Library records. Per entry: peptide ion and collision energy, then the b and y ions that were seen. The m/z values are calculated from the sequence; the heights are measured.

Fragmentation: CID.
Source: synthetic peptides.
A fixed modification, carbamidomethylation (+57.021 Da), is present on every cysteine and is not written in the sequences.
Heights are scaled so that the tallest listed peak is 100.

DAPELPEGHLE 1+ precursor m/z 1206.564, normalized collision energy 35
398.203 <4> (y3)
455.225 <8> (y4)
526.251 <2> (b5)
584.267 <1> (y5)
623.304 <1> (b6)
681.320 <100> (y6)
794.404 <37> (y7)
809.368 <2> (b8)
923.447 <4> (y8)
946.427 <47> (b9)
1020.500 <76> (y9)
1059.510 <67> (b10)
1091.537 <78> (y10)

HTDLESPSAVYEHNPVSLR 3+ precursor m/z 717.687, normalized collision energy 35
239.114 <8> (b2)
288.203 <2> (y2)
354.141 <3> (b3)
375.235 <6> (y3)
411.733 <21> (y7++)
467.225 <8> (b4)
474.303 <2> (y4)
476.254 <4> (y8++)
519.249 <3> (b10++)
557.786 <25> (y9++)
571.356 <69> (y5)
596.267 <10> (b5)
600.780 <1> (b11++)
607.320 <10> (y10++)
642.838 <5> (y11++)
665.302 <8> (b12++)
683.299 <6> (b6)
685.399 <45> (y6)
686.354 <16> (y12++)
733.831 <11> (b13++)
734.881 <13> (y13++)
778.397 <38> (y14++)
790.852 <28> (b14++)
822.458 <42> (y7)
839.379 <2> (b15++)
842.918 <22> (y15++)
867.384 <2> (b8)
888.913 <7> (b16++)
899.460 <41> (y16++)
932.429 <2> (b17++)
938.421 <11> (b9)
951.501 <24> (y8)
956.974 <100> (y17++)
988.971 <4> (b18++)
1007.497 <69> (y18++)
1037.490 <13> (b10)
1114.564 <29> (y9)
1200.553 <3> (b11)
1213.632 <5> (y10)
1329.596 <7> (b12)
1468.754 <2> (y13)

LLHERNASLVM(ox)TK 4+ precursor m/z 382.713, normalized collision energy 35
147.113 <2> (y1)
198.102 <2> (y3++)
227.175 <2> (b2)
248.160 <23> (y2)
304.178 <7> (y5++)
307.835 <25> (b8+++)
345.530 <4> (b9+++)
345.859 <4> (y9+++)
347.694 <2> (y6++)
364.234 <3> (b3)
395.196 <73> (y3)
417.733 <4> (b7++)
427.564 <16> (b11+++)
434.559 <4> (y11+++)
461.249 <50> (b8++)
472.254 <5> (y12+++)
494.264 <43> (y4)
517.791 <98> (b9++)
518.284 <100> (y9++)
567.325 <12> (b10++)
607.348 <8> (y5)

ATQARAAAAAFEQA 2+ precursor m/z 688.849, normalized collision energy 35
218.114 <6> (y2)
347.156 <7> (y3)
442.241 <5> (b10++)
494.225 <44> (y4)
515.775 <7> (b11++)
528.289 <6> (b5)
565.262 <35> (y5)
580.296 <26> (b12++)
599.326 <10> (b6)
602.807 <5> (y12++)
636.299 <28> (y6)
644.326 <42> (b13++)
653.331 <3> (y13++)
670.363 <33> (b7)
707.336 <18> (y7)
741.400 <42> (b8)
778.373 <4> (y8)
812.437 <75> (b9)
849.410 <3> (y9)
883.474 <100> (b10)
1005.511 <2> (y10)
1030.543 <42> (b11)
1076.548 <3> (y11)
1159.585 <29> (b12)